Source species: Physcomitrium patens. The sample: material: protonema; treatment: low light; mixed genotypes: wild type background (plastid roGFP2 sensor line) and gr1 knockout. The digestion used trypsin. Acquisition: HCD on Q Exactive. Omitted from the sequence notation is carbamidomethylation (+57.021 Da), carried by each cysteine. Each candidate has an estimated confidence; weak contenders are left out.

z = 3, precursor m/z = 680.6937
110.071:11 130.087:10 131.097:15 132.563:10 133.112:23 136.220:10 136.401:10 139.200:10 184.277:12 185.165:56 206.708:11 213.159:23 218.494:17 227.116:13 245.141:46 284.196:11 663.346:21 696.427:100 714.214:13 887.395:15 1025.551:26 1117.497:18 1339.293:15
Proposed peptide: IVAGTAANM[+15.9949]GIDVDPPLLEK (possible, 60%)
Observed mass: 2039.059 Da
Matched peaks:
- y1-NH3, 130.087
- a2, 185.165
- b2, 213.159
- b3, 284.196
- y12-NH3^2+, 663.346
- y6, 696.427
- y9, 1025.551